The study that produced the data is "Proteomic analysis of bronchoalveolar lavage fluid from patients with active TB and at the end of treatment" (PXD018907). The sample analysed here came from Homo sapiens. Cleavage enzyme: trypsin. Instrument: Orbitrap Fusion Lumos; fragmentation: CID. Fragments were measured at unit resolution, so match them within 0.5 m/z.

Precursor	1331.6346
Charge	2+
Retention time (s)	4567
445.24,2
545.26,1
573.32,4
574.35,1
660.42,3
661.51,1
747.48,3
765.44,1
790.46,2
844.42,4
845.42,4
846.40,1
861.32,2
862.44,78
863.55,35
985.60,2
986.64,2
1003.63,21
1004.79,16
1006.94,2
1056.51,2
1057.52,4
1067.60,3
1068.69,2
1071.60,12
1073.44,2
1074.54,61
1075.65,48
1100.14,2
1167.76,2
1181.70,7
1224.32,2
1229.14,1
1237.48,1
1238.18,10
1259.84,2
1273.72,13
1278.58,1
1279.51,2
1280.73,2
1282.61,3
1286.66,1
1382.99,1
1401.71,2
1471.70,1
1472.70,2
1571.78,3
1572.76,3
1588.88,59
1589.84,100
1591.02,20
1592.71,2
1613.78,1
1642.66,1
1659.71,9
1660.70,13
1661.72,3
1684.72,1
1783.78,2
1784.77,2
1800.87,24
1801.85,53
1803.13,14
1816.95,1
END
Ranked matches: {"[TMT6plex]-SQQSSDPDPNC[Carbamidomethyl]VDRPVEGYLAV": 0.90}
Elemental formula: C109[13C]4H177N30[15N]O41S; Theoretical neutral mass: 2661.2543 Da; Precursor mass error: +0.1 ppm; Backbone bonds with an ion: 7 of 21; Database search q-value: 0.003; From protein: Lactotransferrin (LTF, P02788); Position in protein: 436-457
Assigned peaks: b6 at 862.44; b8 at 1074.54; y14 at 1588.88; b8 iso1 at 1075.65; b6 iso1 at 863.55; y16 at 1800.87; y9 at 1003.63; y9 iso1 at 1004.79; b13 at 1659.71; b8-NH3 at 1057.52; b6-NH3 at 845.42; b3 at 573.32; b6-H2O at 844.42; b5 at 747.48; b4 at 660.42; y14-NH3 at 1571.78; y14-NH3 iso1 at 1572.76; b8-H2O at 1056.51; b2 at 445.24; b3 iso1 at 574.35; b4 iso1 at 661.51; b6-NH3 iso1 at 846.40